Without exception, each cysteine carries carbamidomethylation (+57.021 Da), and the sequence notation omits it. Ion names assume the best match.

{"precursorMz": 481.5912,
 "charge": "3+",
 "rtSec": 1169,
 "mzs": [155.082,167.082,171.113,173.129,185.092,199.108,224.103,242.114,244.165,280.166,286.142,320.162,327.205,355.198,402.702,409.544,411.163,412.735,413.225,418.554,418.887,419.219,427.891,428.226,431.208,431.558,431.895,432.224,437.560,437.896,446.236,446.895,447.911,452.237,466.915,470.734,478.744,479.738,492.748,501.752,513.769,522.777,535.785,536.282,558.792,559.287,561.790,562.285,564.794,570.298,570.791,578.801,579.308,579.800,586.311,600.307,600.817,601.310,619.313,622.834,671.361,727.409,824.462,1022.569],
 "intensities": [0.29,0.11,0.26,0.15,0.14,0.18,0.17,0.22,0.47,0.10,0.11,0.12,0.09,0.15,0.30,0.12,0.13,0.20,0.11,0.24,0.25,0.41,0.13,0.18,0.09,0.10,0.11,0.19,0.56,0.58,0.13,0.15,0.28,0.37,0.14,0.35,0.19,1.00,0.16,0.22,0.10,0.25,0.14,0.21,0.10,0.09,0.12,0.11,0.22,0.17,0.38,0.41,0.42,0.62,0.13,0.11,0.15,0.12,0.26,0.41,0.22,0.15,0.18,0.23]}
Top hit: no confident match

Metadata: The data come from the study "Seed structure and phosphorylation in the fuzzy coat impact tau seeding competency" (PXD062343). Sample: Homo sapiens. The sample: treatment: SAPK4 (MAPK13) kinase. The enzyme used for digestion was trypsin. The instrument in this experiment was Orbitrap Exploris 480; ions were fragmented by HCD.